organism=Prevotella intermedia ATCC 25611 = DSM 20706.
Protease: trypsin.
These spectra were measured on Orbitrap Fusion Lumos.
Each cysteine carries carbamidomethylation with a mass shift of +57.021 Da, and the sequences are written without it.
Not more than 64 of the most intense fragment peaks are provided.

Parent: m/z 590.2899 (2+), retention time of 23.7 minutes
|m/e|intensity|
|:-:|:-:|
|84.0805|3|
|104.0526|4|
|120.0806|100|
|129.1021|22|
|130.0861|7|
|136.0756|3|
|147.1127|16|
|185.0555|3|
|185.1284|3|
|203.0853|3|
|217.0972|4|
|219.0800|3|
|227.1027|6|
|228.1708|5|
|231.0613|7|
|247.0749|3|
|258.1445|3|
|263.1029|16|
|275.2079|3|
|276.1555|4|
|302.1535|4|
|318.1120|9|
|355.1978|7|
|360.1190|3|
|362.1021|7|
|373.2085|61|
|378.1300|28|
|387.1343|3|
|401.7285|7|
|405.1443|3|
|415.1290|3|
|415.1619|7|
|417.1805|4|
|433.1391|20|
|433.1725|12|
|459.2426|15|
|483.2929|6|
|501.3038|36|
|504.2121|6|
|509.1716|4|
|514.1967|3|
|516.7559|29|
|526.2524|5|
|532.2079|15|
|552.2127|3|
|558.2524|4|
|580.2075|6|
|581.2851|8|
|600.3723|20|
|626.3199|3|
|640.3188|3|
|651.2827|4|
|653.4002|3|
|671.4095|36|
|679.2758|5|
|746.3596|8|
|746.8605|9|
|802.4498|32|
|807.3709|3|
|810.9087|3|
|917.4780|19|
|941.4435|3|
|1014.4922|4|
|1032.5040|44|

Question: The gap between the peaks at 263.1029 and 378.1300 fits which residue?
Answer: With a residue mass of 115.0269, aspartate (D) matches the gap of 115.0271.

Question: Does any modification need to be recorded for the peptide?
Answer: Yes. To report: deamidation on N2.

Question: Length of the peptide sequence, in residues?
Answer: It has 10 residues.

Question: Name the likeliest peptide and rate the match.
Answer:
#1 FN[Deamidated]DMAVKPEK | 0.99

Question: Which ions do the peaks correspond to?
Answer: 84.0805 [K-NH3 immonium], 104.0526 [M immonium], 120.0806 [F immonium], 129.1021 [y(1)-H2O], 130.0861 [y(1)-NH3], 147.1127 [y(1)], 203.0853 [internal-MA], 219.0800 [internal-DM-CO], 227.1027 [internal-PE], 228.1708 [internal-VK], 231.0613 [internal-N[Deamidated]D], 247.0749 [internal-DM], 258.1445 [y(2)-H2O], 263.1029 [b(2)], 276.1555 [y(2)], 302.1535 [internal-MAV], 318.1120 [internal-DMA], 355.1978 [y(3)-H2O], 360.1190 [b(3)-H2O], 362.1021 [internal-N[Deamidated]DM], 373.2085 [y(3)], 378.1300 [b(3)], 401.7285 [y(7)²⁺], 417.1805 [internal-DMAV], 433.1391 [internal-N[Deamidated]DMA], 459.2426 [y(8)²⁺], 483.2929 [y(4)-H2O], 501.3038 [y(4)], 509.1716 [b(4)], 516.7559 [y(9)²⁺], 552.2127 [a(5)], 580.2075 [b(5)], 581.2851 [precursor-H2O²⁺], 600.3723 [y(5)], 651.2827 [a(6)], 653.4002 [y(6)-H2O], 671.4095 [y(6)], 679.2758 [b(6)], 802.4498 [y(7)], 807.3709 [b(7)], 917.4780 [y(8)], 1014.4922 [y(9)-H2O], 1032.5040 [y(9)]

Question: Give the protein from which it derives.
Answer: Dipeptidase (CTM62_11175, A0A2G9IDE7), residues 495 to 504; it is shared, with other genes numbering 11.